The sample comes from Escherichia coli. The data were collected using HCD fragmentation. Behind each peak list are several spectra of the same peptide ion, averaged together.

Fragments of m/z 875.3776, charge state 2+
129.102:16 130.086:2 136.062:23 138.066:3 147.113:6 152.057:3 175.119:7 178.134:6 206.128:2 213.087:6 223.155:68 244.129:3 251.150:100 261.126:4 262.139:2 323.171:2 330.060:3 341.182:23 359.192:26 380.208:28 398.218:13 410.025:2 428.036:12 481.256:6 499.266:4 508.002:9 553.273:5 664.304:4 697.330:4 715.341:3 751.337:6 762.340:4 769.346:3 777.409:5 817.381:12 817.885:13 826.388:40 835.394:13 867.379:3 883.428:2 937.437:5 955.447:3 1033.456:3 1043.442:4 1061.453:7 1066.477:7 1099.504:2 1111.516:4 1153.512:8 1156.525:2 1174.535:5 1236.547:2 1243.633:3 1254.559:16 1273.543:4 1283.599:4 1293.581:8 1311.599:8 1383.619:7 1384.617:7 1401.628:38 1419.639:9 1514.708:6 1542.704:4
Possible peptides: {"HLFTSES[Phospho]VSEGHPDK": "fair", "HLFTS[Phospho]ESVSEGHPDK": "speculative", "HLFTSESVS[Phospho]EGHPDK": "speculative"}
Too few site-determining ions to place the modification firmly.
Protein match: S-adenosylmethionine synthase (metK, P0A817)
Protein's organism: Escherichia coli
Annotated peaks for the first candidate:
147.11 → y1
262.14 → y2
359.19 → y3
553.27 → y5
769.35 → y7
251.15 → b2
398.22 → b3
499.27 → b4
715.34 → b6
129.10 → y1-H2O
130.09 → y1-NH3
244.13 → y2-H2O
341.18 → y3-H2O
664.30 → y6-H2O
751.34 → y7-H2O
937.44 → y9-H3PO4
1066.48 → y10-H3PO4
1153.51 → y11-H3PO4
1254.56 → y12-H3PO4
1401.63 → y13-H3PO4
1514.71 → y14-H3PO4
380.21 → b3-H2O
481.26 → b4-H2O
697.33 → b6-H2O
883.43 → b8-H3PO4
1099.50 → b10-H3PO4
1156.53 → b11-H3PO4
1293.58 → b12-H3PO4
223.16 → a2
826.39 → prec-H3PO4(2+)
213.09 → int PD